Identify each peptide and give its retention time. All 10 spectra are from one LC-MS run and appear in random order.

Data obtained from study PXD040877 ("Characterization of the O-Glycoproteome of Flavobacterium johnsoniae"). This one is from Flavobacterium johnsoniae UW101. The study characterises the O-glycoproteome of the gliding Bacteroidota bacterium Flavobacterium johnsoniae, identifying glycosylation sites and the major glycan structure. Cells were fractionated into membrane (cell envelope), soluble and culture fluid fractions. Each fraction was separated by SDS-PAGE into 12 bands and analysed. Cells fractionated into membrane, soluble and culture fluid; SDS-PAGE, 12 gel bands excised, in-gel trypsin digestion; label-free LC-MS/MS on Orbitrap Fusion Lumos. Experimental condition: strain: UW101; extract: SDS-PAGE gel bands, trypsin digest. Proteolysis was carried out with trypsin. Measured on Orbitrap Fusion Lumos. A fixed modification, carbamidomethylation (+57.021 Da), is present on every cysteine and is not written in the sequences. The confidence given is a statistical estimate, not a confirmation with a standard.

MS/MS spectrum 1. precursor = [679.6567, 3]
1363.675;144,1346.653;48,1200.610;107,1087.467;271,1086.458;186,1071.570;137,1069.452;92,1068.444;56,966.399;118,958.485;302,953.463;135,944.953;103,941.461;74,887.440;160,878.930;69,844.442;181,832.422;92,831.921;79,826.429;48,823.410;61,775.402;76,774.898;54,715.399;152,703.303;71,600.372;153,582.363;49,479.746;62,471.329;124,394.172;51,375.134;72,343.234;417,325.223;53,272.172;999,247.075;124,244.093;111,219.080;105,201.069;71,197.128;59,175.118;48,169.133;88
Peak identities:
y3 343.234
y4 471.329
y5 600.372
y6 715.399
y7 844.442
y8 958.485
y8(2+) 479.746
y9 1071.570
y10 1200.610
y11 1363.675
y13(2+) 774.898
y14(2+) 831.921
y16(2+) 953.463
b2 247.075
b3 375.134
b8 966.399
y3-H2O 325.223
y5-H2O 582.363
y7-H2O 826.429
y8-NH3 941.461
y11-NH3 1346.653
y14-NH3(2+) 823.410
y15-NH3(2+) 887.440
y16-NH3(2+) 944.953
a2 219.080
PV-CO internal 169.133
PV internal 197.128
DQ internal 244.093
y13(2+) iso1 775.402
y14(2+) iso1 832.422
Plausible peptides: {"MDQNGKYELNEDEKPVK": 0.99}
tR = 21.9 min

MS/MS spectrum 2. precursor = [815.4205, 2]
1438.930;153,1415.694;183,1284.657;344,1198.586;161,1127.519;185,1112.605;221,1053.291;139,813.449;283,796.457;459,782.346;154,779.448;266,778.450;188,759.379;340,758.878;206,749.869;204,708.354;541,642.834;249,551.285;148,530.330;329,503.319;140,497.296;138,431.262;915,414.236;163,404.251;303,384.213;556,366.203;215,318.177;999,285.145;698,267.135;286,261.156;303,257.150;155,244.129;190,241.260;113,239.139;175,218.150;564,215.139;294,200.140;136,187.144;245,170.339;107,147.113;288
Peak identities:
y1 147.113
y2 218.150
y4 404.251
y5 503.319
y7 813.449
y10 1112.605
y12 1284.657
y12(2+) 642.834
y13 1415.694
y13(2+) 708.354
y14(2+) 758.878
b2 215.139
b10 1127.519
y2-H2O 200.140
y14-H2O(2+) 749.869
a2 187.144
y14(2+) iso1 759.379
Plausible peptides: {"LTMGDGNKYFVSVAK": 0.99}
tR = 31.4 min

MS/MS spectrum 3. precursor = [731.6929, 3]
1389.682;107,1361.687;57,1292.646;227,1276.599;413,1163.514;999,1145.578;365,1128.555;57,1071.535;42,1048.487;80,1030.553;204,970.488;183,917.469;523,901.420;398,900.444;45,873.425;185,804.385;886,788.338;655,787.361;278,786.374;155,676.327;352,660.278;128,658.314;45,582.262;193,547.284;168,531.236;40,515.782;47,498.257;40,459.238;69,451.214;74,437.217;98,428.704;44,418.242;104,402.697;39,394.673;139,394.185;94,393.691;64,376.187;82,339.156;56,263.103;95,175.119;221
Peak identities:
y1 175.119
y3 418.242
y4 547.284
y5 676.327
y6 804.385
y6(2+) 402.697
y7 917.469
y7(2+) 459.238
y8 1030.553
y8(2+) 515.782
y9 1145.578
y10 1292.646
b4 531.236
b5 660.278
b6 788.338
b6(2+) 394.673
b7 901.420
b7(2+) 451.214
b8 1048.487
b9 1163.514
b9(2+) 582.262
b10 1276.599
b11 1389.682
y5-H2O 658.314
y6-H2O 786.374
y6-NH3 787.361
y6-H2O(2+) 393.691
y6-NH3(2+) 394.185
y7-NH3 900.444
y9-NH3 1128.555
a7 873.425
a11 1361.687
FD internal 263.103
IFD internal 376.187
Plausible peptides: {"MQRDEQIFDLIQEEKDR": 0.99}
tR = 34.7 min

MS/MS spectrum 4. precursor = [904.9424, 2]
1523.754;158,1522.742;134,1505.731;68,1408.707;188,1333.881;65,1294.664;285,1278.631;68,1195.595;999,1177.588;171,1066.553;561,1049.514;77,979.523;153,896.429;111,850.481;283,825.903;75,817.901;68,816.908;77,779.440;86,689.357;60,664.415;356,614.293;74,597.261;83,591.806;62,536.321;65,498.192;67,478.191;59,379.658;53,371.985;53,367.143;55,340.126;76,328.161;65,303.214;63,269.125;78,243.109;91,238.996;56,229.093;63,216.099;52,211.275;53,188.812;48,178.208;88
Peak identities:
y2 303.214
y5 664.415
y6 779.440
y7 850.481
y8 979.523
y9 1066.553
y10 1195.595
y11 1294.664
y12 1408.707
y13 1522.742
y14(2+) 825.903
b6 614.293
y10-H2O 1177.588
y13-NH3 1505.731
y14-H2O(2+) 816.908
b3-H2O 269.125
b5-NH3 498.192
b6-NH3 597.261
precursor-NH3(2+) 896.429
SQ internal 216.099
NN internal 229.093
QN internal 243.109
NNV internal 328.161
y13 iso1 1523.754
Plausible peptides: {"ASQNNVESEADFTLRK": 0.99}
tR = 26.3 min

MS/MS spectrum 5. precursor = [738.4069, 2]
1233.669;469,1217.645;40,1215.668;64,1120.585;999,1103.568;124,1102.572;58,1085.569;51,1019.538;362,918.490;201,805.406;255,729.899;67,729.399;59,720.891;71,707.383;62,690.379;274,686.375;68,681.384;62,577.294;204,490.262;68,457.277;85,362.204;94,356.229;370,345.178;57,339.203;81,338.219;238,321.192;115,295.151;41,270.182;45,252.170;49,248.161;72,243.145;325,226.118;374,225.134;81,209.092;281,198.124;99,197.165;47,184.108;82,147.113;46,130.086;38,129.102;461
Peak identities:
y1 147.113
y2 248.161
y3 362.204
y4 490.262
y5 577.294
y6 690.379
y7 805.406
y8 918.490
y9 1019.538
y10 1120.585
y11 1233.669
y12(2+) 681.384
b2 243.145
b3 356.229
b4 457.277
y1-H2O 129.102
y1-NH3 130.086
y3-NH3 345.178
y10-H2O 1102.572
y10-NH3 1103.568
y11-H2O 1215.668
b2-H2O 225.134
b2-NH3 226.118
b3-H2O 338.219
b3-NH3 339.203
precursor-H2O(2+) 729.399
precursor-NH3(2+) 729.899
Plausible peptides: {"NKLTTLDLSQNTK": 0.99}
tR = 25.3 min

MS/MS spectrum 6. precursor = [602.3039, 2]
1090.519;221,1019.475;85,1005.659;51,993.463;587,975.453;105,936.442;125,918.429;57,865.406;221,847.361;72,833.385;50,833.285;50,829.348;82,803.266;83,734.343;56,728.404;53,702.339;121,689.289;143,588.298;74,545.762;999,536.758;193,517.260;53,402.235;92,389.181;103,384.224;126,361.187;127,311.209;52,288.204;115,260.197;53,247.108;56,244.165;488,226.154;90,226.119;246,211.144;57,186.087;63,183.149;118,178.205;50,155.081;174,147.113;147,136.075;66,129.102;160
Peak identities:
y1 147.113
y2 244.165
y4 402.235
y5 517.260
y6 588.298
y7 702.339
y8 865.406
y9 936.442
y10 993.463
y11 1090.519
y11(2+) 545.762
b2 211.144
y1-H2O 129.102
y2-H2O 226.154
y4-H2O 384.224
y9-H2O 918.429
y10-H2O 975.453
y11-H2O(2+) 536.758
a2 183.149
PG internal 155.081
NA internal 186.087
PGA internal 226.119
PGAY internal 389.181
imm Y 136.075
Plausible peptides: {"IPGAYNADGTPK": 0.99}
tR = 23.3 min

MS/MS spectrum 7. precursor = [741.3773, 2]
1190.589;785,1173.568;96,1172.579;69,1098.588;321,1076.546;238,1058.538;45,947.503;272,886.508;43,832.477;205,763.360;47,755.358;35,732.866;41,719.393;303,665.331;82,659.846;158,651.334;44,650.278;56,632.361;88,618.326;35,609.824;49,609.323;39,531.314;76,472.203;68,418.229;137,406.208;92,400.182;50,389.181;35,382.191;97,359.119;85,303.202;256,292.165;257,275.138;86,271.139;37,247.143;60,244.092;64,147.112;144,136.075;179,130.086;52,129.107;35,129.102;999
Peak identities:
y1 147.112
y3 303.202
y4 418.229
y5 531.314
y6 632.361
y7 719.393
y8 832.477
y9 947.503
y10 1076.546
y11 1190.589
y12(2+) 659.846
b2 292.165
b3 406.208
b5 650.278
b6 763.360
y1-H2O 129.102
y1-NH3 130.086
y10-H2O 1058.538
y11-H2O 1172.579
y11-NH3 1173.568
y12-NH3(2+) 651.334
b2-NH3 275.138
b3-NH3 389.181
precursor-NH3(2+) 732.866
NE internal 244.092
NED internal 359.119
NEDI internal 472.203
imm Y 136.075
Plausible peptides: {"YKNEDISTIDGVK": 0.99}
tR = 25.2 min

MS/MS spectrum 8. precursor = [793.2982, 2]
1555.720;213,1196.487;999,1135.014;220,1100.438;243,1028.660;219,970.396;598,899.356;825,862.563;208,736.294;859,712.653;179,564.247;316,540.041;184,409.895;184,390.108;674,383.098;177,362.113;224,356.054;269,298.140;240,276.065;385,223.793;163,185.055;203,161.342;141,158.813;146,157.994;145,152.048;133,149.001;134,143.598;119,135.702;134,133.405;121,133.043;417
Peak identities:
y4 564.247
y6 736.294
y7 899.356
y8 970.396
y10 1196.487
b2 276.065
b3 390.108
a1 133.043
a3 362.113
PEA internal 298.140
Plausible peptides: {"CDNPEAYGDQCEK": 0.99}
tR = 21.1 min

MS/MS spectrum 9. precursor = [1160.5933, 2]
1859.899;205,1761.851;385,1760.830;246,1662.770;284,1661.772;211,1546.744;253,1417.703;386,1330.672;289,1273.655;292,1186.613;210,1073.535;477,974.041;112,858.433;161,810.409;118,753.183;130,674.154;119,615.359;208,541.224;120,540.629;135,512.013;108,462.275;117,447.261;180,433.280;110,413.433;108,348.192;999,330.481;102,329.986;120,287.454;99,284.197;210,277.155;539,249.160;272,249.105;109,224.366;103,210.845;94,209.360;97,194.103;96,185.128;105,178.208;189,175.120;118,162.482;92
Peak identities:
y1 175.120
y5 615.359
y7 858.433
y9 1073.535
y10 1186.613
y11 1273.655
y12 1330.672
y13 1417.703
y14 1546.744
y15 1661.772
y16 1760.830
y17 1859.899
b2 277.155
b3 348.192
a2 249.160
IA internal 185.128
AIV internal 284.197
y15 iso1 1662.770
Plausible peptides: {"YIAIVVDESGSINTNEAQQIR": 0.99}
tR = 38.3 min

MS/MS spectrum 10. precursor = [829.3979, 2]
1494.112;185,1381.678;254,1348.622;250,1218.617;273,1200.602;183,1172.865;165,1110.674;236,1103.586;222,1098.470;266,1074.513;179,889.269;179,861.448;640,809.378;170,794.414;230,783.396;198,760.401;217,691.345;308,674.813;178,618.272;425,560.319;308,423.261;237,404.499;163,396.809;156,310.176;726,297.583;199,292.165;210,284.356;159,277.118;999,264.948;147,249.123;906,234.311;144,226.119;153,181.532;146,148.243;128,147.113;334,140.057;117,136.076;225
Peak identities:
y1 147.113
y2 310.176
y3 423.261
y4 560.319
y6 760.401
y7 861.448
y9 1103.586
y10 1218.617
y11 1381.678
y11(2+) 691.345
b2 277.118
b9 1098.470
b10(2+) 618.272
b11 1348.622
b11(2+) 674.813
y2-H2O 292.165
y10-H2O 1200.602
a2 249.123
imm Y 136.076
Plausible peptides: {"FEYDNKTAEHLYK": 0.99}
tR = 24.5 min